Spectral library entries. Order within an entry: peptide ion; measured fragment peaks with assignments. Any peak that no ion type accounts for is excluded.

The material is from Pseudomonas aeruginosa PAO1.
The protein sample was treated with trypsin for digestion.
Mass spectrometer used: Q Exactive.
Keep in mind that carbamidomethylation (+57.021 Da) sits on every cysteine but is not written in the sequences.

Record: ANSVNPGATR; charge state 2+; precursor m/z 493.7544
peak 70.066 469 "imm(P)"
peak 72.081 1182 "imm(V)"
peak 87.056 278 "imm(N)"
peak 158.093 594 "a2"
peak 159.113 1031 "SV-CO internal"
peak 169.061 1688 "b2-NH3"
peak 169.097 264 "SV-H2O internal"
peak 174.087 148 "NS-CO internal"
peak 175.119 1098 "y1"
peak 186.087 4523 "b2"
peak 187.108 809 "SV internal"
peak 202.083 293 "NS internal"
peak 214.118 246 "VN internal"
peak 251.143 942 "y5(2+)"
peak 255.109 4077 "b3-H2O"
peak 256.093 596 "b3-NH3"
peak 273.120 2558 "b3"
peak 276.167 577 "y2"
peak 283.141 651 "NSV-H2O internal"
peak 301.151 547 "NSV internal"
peak 308.163 304 "y6(2+)"
peak 327.166 2512 "PGAT internal"
peak 354.176 1149 "b4-H2O"
peak 355.163 167 "b4-NH3"
peak 404.224 793 "y4"
peak 468.221 217 "b5-H2O"
peak 484.251 589 "y5-NH3"
peak 501.279 9999 "y5"
peak 598.298 658 "y6-NH3"
peak 615.322 8539 "y6"
peak 714.391 1914 "y7"
peak 801.422 3408 "y8"
Confidence: 99%